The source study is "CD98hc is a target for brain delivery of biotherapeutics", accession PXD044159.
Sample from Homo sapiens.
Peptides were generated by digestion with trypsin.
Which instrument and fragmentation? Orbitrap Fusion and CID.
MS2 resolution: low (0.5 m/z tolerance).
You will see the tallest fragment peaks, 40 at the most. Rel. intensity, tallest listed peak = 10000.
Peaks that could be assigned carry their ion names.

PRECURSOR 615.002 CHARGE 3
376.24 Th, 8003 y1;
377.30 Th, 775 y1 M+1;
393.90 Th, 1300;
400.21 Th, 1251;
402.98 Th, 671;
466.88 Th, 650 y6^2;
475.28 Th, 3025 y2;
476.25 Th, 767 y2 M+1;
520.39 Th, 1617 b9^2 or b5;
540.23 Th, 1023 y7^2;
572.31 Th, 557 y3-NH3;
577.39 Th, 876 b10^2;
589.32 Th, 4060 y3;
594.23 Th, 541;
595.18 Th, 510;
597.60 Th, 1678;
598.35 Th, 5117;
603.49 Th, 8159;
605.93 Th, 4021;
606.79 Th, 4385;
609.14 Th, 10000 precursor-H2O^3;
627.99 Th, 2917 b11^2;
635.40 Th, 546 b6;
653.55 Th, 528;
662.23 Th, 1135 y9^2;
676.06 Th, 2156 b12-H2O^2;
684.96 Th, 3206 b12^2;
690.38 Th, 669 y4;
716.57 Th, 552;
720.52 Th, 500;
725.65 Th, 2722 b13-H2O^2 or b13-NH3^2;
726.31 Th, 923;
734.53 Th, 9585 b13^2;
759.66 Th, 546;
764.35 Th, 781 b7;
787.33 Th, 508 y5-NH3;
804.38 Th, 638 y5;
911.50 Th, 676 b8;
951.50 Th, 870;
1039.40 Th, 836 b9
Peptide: GHIIVDEFQNTNVK(tmt), probability 99%
Mods: a TMT 6/10/11-plex tag on K14; Formula: C79[13C]4H132N21[15N]O25; Explained intensity: 65%; Cleavages seen: 9 of 13; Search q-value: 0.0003; From protein: Glutathione reductase, mitochondrial (GSR, P00390); Protein positions: 355-368; Observed mass: 1841.984 Da